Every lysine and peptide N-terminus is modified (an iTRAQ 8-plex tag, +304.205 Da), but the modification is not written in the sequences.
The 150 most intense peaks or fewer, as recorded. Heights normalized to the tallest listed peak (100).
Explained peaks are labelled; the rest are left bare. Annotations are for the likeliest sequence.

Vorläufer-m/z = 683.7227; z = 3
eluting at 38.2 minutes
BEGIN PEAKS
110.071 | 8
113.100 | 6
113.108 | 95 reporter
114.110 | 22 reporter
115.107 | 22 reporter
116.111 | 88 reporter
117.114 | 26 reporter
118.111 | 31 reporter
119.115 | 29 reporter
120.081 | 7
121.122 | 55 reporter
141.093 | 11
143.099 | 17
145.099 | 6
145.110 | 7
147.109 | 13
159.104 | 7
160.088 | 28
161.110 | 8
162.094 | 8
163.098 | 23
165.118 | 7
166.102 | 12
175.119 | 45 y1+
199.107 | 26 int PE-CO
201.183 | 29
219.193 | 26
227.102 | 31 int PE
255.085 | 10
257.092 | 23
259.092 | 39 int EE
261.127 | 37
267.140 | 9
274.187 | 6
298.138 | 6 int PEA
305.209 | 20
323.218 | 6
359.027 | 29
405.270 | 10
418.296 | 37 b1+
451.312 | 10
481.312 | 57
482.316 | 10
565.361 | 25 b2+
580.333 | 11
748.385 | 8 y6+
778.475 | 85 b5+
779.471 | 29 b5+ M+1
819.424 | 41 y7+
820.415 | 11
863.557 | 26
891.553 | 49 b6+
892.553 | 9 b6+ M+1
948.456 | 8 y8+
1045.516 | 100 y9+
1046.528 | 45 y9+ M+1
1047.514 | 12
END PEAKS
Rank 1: IFVGGLIPEATEETIR (99%)
Modifications: only the fixed ones
Molecular formula: C86[13C]7H153N22[15N]O28
Monoisotopic mass: 2048.1461 Da
Error: +0.1 ppm
Share of listed intensity explained: 65%
Bonds covered: 9 of 15
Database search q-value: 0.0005
Neutral mass: 2048.146 Da

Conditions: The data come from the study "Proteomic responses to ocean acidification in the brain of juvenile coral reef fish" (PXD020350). The sample originates from Acanthochromis polyacanthus. Enzymatic digestion was performed using trypsin. Mass spectrometer used: Q Exactive HF.